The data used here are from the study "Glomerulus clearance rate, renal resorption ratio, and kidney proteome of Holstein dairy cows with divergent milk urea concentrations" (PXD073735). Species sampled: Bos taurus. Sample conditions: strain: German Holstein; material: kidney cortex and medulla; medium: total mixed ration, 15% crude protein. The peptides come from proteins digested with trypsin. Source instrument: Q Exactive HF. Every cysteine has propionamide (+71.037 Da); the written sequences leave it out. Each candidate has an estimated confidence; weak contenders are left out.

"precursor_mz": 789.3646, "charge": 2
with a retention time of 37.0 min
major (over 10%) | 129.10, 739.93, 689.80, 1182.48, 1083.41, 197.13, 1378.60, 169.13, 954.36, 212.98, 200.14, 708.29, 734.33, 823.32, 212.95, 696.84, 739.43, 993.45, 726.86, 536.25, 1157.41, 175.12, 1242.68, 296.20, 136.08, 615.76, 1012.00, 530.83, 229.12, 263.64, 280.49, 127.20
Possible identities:
1) AKPVVEMDGDEMTR, probability 0.99
Chemical formula: C64H108N18O24S2
Cleavages seen: 8 of 13
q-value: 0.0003
From protein: Isocitrate dehydrogenase [NADP], mitochondrial (IDH2, Q04467)
Species: Bos taurus
Observed mass: 1576.715 Da
Peak annotations:
| m/z | ion |
|---|---|
| 169.13 | int. PV-CO |
| 175.12 | y1 |
| 197.13 | int. PV |
| 200.14 | b2 |
| 229.12 | int. VE |
| 296.20 | int. PVV |
| 536.25 | y4 |
| 689.80 | y12++ |
| 708.29 | y6 |
| 823.32 | y7 |
| 954.36 | y8 |
| 1083.41 | y9 |
| 1182.48 | y10 |
| 1378.60 | y12 |